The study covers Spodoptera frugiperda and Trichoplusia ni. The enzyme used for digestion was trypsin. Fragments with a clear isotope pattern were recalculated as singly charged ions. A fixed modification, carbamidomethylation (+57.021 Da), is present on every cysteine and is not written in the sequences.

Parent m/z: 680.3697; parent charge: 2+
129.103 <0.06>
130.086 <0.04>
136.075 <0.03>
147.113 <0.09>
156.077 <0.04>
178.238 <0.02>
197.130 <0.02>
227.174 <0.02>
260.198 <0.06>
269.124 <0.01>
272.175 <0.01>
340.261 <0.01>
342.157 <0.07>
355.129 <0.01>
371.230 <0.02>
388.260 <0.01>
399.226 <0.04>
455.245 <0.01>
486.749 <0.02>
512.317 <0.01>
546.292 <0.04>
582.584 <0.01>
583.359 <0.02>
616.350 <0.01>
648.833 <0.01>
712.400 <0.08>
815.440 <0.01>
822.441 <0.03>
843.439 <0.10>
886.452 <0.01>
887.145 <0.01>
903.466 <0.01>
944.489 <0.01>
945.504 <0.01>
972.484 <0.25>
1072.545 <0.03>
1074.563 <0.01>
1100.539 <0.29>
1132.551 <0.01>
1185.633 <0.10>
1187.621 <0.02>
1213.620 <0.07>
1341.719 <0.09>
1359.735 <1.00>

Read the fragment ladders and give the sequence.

With a charge of 2+, the precursor at m/z 680.3697 amounts to 1358.725 Da as a neutral molecule.

y ions, from the C-terminus, starting at water plus a proton (19.018):
y1 147.113: +128.095 = K
y2 260.198: +113.085 = L/I
y3 388.260: +128.062 = Q
Going from the last y ion to the whole peptide (MH+): 971.47 = a gap, left open

b ladder from the N-terminus, baseline proton = 1.007:
b ion 512.317: +511.310 = a gap, left open
b ion 583.359: +71.042 = A
b ion 712.400: +129.041 = E
b ion 843.439: +131.039 = M
b ion 972.484: +129.045 = E
b ion 1100.539: +128.055 = Q
b ion 1213.620: +113.081 = L/I
Between the last b ion and the whole peptide (MH+ - H2O): 128.10 = K

Reading, N- to C-terminus: [511.310]AEMEQLK (unresolved stretches are given as masses). I and L are not distinguished.

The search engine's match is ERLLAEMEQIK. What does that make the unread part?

Gap 511.310 -> ERLL (511.312)
The whole peptide comes to 1358.723 Da, against 1358.725 measured.

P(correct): 98%
Identified fragments: 1359.735 precursor, 1100.539 b9, 972.484 b8, 1185.633 a10, 843.439 b7, 147.113 y1, 712.400 b6, 1213.620 b10, 129.103 y1-H2O, 260.198 y2, 130.086 y1-NH3, 1072.545 a9, 486.749 b8++, 583.359 b5, 371.230 y3-NH3, 944.489 y8-NH3, 512.317 b4, 815.440 a7, 269.124 b2-NH3, 388.260 y3